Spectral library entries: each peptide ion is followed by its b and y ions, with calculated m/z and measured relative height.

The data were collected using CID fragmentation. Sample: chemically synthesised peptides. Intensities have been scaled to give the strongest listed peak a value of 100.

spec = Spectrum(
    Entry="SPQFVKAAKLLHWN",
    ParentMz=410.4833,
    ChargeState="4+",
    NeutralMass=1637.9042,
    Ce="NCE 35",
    masses=[133.061, 185.092, 285.145, 294.505, 313.151, 318.184, 319.140, 319.855, 341.687, 344.195, 357.550, 360.882, 379.713, 393.905, 395.245, 415.232, 440.931, 441.253, 442.928, 456.199, 460.219, 476.772, 485.614, 502.958, 517.965, 535.821, 540.819, 559.287, 569.283, 590.353, 592.364, 660.893, 663.888, 682.367, 687.382, 727.917, 758.420, 776.443, 810.462, 829.457, 881.499, 952.536, 957.552, 1183.720],
    heights=[1, 3, 1, 1, 1, 1, 5, 1, 6, 1, 1, 2, 1, 1, 3, 1, 8, 8, 8, 1, 2, 2, 32, 11, 100, 1, 1, 2, 3, 1, 1, 6, 3, 1, 1, 1, 1, 1, 1, 1, 1, 1, 1, 1],
    assignment=["y1", "b2", "y4^2+", "y7^3+", "b3", "y8^3+", "y2", "b9^3+", "y5^2+", "b6^2+", "b10^3+", "y9^3+", "b7^2+", "y10^3+", "b11^3+", "b8^2+", "b12^3+", "y7^2+", "y11^3+", "y3", "b4", "y8^2+", "y12^3+", "b13^3+", "y13^3+", "b10^2+", "y9^2+", "b5", "y4", "y10^2+", "b11^2+", "b12^2+", "y11^2+", "y5", "b6", "y12^2+", "b7", "y13^2+", "y6", "b8", "y7", "y8", "b9", "b11"]
)

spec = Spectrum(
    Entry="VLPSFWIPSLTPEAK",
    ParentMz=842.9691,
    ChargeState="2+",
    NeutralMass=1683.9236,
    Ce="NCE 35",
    masses=[310.213, 347.193, 373.208, 397.245, 444.245, 478.277, 544.313, 545.293, 571.316, 644.850, 658.377, 688.366, 730.392, 736.893, 745.409, 793.435, 940.529, 955.546, 1027.561, 1140.645, 1141.625, 1241.693, 1288.694, 1338.746, 1375.726, 1467.788, 1472.778, 1538.825],
    heights=[1, 1, 1, 1, 11, 1, 3, 5, 1, 1, 1, 1, 12, 100, 2, 1, 1, 9, 1, 2, 14, 4, 1, 1, 1, 1, 2, 1],
    assignment=["b3", "y3", "y7^2+", "b4", "y4", "y9^2+", "b5", "y5", "y10^2+", "y11^2+", "y6", "y12^2+", "b6", "y13^2+", "y7", "y14^2+", "b8", "y9", "b9", "b10", "y10", "b11", "y11", "b12", "y12", "b13", "y13", "b14"]
)

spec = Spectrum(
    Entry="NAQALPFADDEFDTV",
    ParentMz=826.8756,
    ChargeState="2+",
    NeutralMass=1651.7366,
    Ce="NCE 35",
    masses=[314.146, 334.161, 385.183, 481.229, 498.267, 595.320, 610.272, 725.299, 742.388, 813.425, 840.326, 911.363, 928.452, 1043.479, 1058.431, 1155.484, 1172.522, 1268.568, 1319.590, 1339.605, 1434.617, 1535.665],
    heights=[4, 1, 9, 18, 45, 2, 8, 9, 7, 6, 3, 10, 3, 1, 1, 100, 4, 8, 4, 3, 5, 1],
    assignment=["b3", "y3", "b4", "y4", "b5", "b6", "y5", "y6", "b7", "b8", "y7", "y8", "b9", "b10", "y9", "y10", "b11", "y11", "b12", "y12", "b13", "b14"]
)

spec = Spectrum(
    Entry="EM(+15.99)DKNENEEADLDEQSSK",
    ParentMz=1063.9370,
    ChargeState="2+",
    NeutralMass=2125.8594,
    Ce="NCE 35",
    masses=[321.177, 392.112, 449.235, 520.207, 561.251, 568.214, 578.278, 625.773, 634.250, 661.246, 693.305, 747.316, 763.293, 775.302, 804.337, 806.389, 868.384, 877.336, 921.416, 925.898, 947.368, 990.884, 992.453, 999.416, 1006.378, 1121.496, 1135.421, 1206.458, 1250.538, 1321.485, 1364.581, 1434.569, 1493.624, 1549.596, 1607.667, 1678.638, 1735.762, 1806.697, 1850.789, 1893.729, 1980.761],
    heights=[7, 1, 13, 2, 3, 1, 64, 1, 3, 1, 38, 1, 8, 2, 1, 100, 84, 7, 45, 17, 1, 5, 56, 22, 11, 46, 8, 9, 22, 37, 39, 10, 17, 30, 32, 7, 2, 4, 1, 1, 1],
    assignment=["y3", "b3", "y4", "b4", "y10^2+", "b9^2+", "y5", "y11^2+", "b5", "b11^2+", "y6", "y13^2+", "b6", "b13^2+", "y14^2+", "y7", "y15^2+", "b7", "y8", "y16^2+", "b16^2+", "b17^2+", "y9", "y17^2+", "b8", "y10", "b9", "b10", "y11", "b11", "y12", "b12", "y13", "b13", "y14", "b14", "y15", "b15", "y16", "b16", "b17"]
)

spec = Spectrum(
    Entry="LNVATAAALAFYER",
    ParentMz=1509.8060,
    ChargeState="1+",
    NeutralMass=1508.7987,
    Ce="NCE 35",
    masses=[467.225, 499.287, 570.325, 614.293, 685.330, 712.399, 825.483, 869.452, 896.520, 940.489, 1011.526, 1112.573],
    heights=[57, 41, 41, 77, 65, 57, 19, 19, 100, 68, 19, 36],
    assignment=["y3", "b5", "b6", "y4", "y5", "b8", "b9", "y7", "b10", "y8", "y9", "y10"]
)

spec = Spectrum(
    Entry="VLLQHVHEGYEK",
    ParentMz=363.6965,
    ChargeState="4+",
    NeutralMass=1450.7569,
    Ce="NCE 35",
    masses=[147.113, 213.160, 220.113, 276.155, 276.501, 296.184, 313.145, 319.515, 326.244, 333.495, 338.522, 376.181, 381.674, 392.877, 413.875, 414.248, 431.209, 435.891, 439.219, 451.570, 454.302, 496.240, 499.738, 507.280, 563.767, 591.361, 620.309, 625.283, 676.852, 690.430, 762.342, 827.489, 861.410],
    heights=[2, 6, 1, 1, 1, 1, 1, 2, 1, 2, 1, 1, 1, 1, 100, 100, 4, 3, 1, 71, 1, 2, 9, 1, 5, 1, 2, 1, 1, 1, 1, 1, 1],
    assignment=["y1", "b2", "y3^2+", "y2", "b7^3+", "b5^2+", "y5^2+", "b8^3+", "b3", "y8^3+", "b9^3+", "y9^3+", "y6^2+", "b10^3+", "y10^3+", "b7^2+", "y7^2+", "b11^3+", "y3", "y11^3+", "b4", "y4", "y8^2+", "b9^2+", "y9^2+", "b5", "y10^2+", "y5", "y11^2+", "b6", "y6", "b7", "y7"]
)

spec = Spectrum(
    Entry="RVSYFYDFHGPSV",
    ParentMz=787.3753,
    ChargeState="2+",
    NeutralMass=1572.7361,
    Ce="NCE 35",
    masses=[256.177, 302.171, 343.209, 359.193, 461.209, 466.219, 496.251, 506.272, 539.753, 608.283, 616.275, 636.793, 643.320, 653.341, 685.320, 709.325, 728.836, 758.347, 816.404, 921.410, 931.431, 1068.479, 1078.499, 1215.558, 1231.542, 1272.580, 1318.574, 1417.642],
    heights=[1, 7, 1, 13, 1, 1, 13, 3, 1, 25, 1, 32, 40, 8, 9, 1, 19, 7, 8, 4, 100, 3, 38, 54, 2, 22, 1, 1],
    assignment=["b2", "y3", "b3", "y4", "y8^2+", "b7^2+", "y5", "b4", "b8^2+", "b9^2+", "y10^2+", "b10^2+", "y6", "b5", "b11^2+", "y12^2+", "b12^2+", "y7", "b6", "y8", "b7", "y9", "b8", "b9", "y10", "b10", "y11", "y12"]
)

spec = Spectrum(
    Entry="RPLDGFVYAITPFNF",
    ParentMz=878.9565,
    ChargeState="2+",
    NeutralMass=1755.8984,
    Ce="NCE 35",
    masses=[254.161, 280.129, 367.245, 393.219, 427.198, 482.272, 510.269, 524.250, 539.294, 566.811, 617.335, 625.298, 665.861, 686.362, 738.382, 785.430, 796.417, 809.419, 948.494, 972.483, 1019.531, 1071.551, 1132.615, 1218.619, 1233.663, 1275.641, 1330.715, 1390.668, 1477.784, 1503.752, 1591.827],
    heights=[1, 2, 1, 3, 1, 2, 1, 38, 1, 1, 6, 43, 2, 4, 10, 10, 100, 8, 10, 6, 8, 6, 61, 1, 58, 2, 1, 1, 3, 1, 1],
    assignment=["b2", "y2", "b3", "b7^2+", "y3", "b4", "b9^2+", "y4", "b5", "b10^2+", "b11^2+", "y5", "b12^2+", "b6", "y6", "b7", "b14^2+", "y7", "b8", "y8", "b9", "y9", "b10", "y10", "b11", "y11", "b12", "y12", "b13", "y13", "b14"]
)

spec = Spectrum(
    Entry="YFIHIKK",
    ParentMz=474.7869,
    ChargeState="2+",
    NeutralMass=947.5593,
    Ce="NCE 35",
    masses=[147.113, 263.179, 275.208, 281.145, 311.139, 319.721, 388.292, 393.255, 401.734, 424.223, 525.351, 561.282, 638.435, 674.366, 785.503, 802.461],
    heights=[8, 1, 8, 1, 52, 5, 12, 15, 3, 4, 41, 16, 100, 46, 13, 33],
    assignment=["y1", "y4^2+", "y2", "b4^2+", "b2", "y5^2+", "y3", "y6^2+", "b6^2+", "b3", "y4", "b4", "y5", "b5", "y6", "b6"]
)

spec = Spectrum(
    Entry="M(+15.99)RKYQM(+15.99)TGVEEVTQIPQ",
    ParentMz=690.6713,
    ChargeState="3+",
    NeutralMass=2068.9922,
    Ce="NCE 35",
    masses=[244.129, 298.155, 304.144, 357.213, 362.184, 432.239, 435.702, 485.272, 486.225, 514.736, 564.270, 586.320, 628.792, 693.313, 723.361, 742.847, 793.371, 814.430, 857.400, 870.396, 883.935, 943.473, 961.986, 971.444, 1042.542, 1099.563, 1127.534, 1200.611, 1256.576, 1385.619, 1475.705, 1484.687],
    heights=[100, 1, 1, 8, 1, 1, 1, 2, 1, 1, 2, 4, 1, 1, 1, 14, 8, 1, 53, 1, 1, 1, 2, 1, 1, 1, 1, 1, 1, 1, 1, 1],
    assignment=["y2", "b4^2+", "b2", "y3", "b5^2+", "b3", "b6^2+", "y4", "b7^2+", "b8^2+", "b9^2+", "y5", "b10^2+", "b11^2+", "b5", "b12^2+", "b13^2+", "y7", "b14^2+", "b6", "y15^2+", "y8", "y16^2+", "b7", "y9", "y10", "b9", "y11", "b10", "b11", "y13", "b12"]
)

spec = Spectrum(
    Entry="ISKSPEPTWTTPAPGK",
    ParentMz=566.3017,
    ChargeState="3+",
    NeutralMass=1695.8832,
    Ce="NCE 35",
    masses=[201.123, 204.134, 235.142, 257.155, 285.666, 301.187, 321.676, 329.218, 336.190, 370.203, 372.224, 416.250, 420.727, 429.229, 469.277, 479.753, 513.766, 528.280, 570.325, 592.801, 614.814, 641.327, 642.346, 663.340, 671.372, 684.843, 698.859, 747.385, 748.891, 775.896, 792.407, 840.446, 857.452, 958.499, 1026.526, 1055.552, 1127.573, 1228.621, 1281.647, 1368.679],
    heights=[6, 3, 4, 1, 6, 40, 3, 6, 3, 4, 5, 7, 33, 35, 100, 2, 44, 56, 7, 5, 26, 6, 35, 1, 89, 9, 24, 2, 42, 17, 48, 23, 27, 3, 5, 1, 2, 1, 1, 1],
    assignment=["b2", "y2", "y5^2+", "b5^2+", "y6^2+", "y3", "b6^2+", "b3", "y7^2+", "b7^2+", "y4", "b4", "b8^2+", "y8^2+", "y5", "y9^2+", "b9^2+", "y10^2+", "y6", "y11^2+", "b11^2+", "y12^2+", "b6", "b12^2+", "y7", "y13^2+", "b13^2+", "b14^2+", "y14^2+", "b15^2+", "y15^2+", "b8", "y8", "y9", "b9", "y10", "b10", "b11", "y12", "y13"]
)